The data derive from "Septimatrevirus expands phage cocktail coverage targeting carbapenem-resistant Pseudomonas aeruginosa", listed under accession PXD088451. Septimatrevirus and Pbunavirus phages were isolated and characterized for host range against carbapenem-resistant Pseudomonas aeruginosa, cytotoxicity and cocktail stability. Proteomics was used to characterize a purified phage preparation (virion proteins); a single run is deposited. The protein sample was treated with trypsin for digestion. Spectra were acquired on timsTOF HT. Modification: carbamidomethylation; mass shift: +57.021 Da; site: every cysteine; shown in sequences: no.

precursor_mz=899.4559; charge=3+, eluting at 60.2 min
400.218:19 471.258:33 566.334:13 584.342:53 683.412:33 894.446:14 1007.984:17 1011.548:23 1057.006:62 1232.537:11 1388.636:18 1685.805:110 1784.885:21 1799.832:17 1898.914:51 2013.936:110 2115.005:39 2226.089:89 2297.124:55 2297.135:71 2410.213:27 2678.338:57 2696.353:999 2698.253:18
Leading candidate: ASQLALVDNVPTVRPGSDGHTYQDR
Match confidence: high
Mods: none | Matched intensity: 88% | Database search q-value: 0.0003 | Measured neutral mass: 2695.346 Da | Order not fixed by the main ion series: A1-Q3, P11-V13, P15-R25
Fragment annotation: p+ 2696.35 | y15+ 1685.81 | y18+ 2013.94 | y20+ 2226.09 | y19++ 1057.01 | y21+ 2297.12 | b6+ 584.34 | y17+ 1898.91 | b7+ 683.41 | b5+ 471.26 | y22+ 2410.21 | b10+ 1011.55 | y16+ 1784.89 | b4+ 400.22 | y12+ 1388.64 | b6-H2O+ 566.33 | y11+ 1232.54